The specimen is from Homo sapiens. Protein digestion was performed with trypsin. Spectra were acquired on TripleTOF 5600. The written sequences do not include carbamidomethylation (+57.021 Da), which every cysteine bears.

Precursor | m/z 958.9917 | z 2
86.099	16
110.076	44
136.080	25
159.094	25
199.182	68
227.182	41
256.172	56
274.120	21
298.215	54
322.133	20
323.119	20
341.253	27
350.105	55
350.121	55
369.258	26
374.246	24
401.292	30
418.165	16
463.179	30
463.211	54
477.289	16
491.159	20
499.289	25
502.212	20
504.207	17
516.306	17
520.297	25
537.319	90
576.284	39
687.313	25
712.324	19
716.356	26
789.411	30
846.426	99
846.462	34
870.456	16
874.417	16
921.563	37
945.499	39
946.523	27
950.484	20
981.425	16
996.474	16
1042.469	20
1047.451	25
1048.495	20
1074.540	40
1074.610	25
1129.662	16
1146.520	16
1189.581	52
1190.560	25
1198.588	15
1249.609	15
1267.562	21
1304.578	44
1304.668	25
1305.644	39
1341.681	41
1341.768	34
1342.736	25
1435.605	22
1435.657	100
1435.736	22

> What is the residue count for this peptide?
Residues: 18.

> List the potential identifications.
1. LLAALMDDEVGSGEDLLR - 0.99

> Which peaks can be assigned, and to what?
401.29 -> y3 | 516.31 -> y4 | 789.41 -> y7 | 846.43 -> y8 | 945.50 -> y9 | 1074.54 -> y10 | 1189.58 -> y11 | 1304.58 -> y12 | 1435.66 -> y13 | 298.22 -> b3 | 499.29 -> y4-17 | 199.18 -> a2 | 950.48 -> parent-17(2+) | 86.10 -> imm. L/I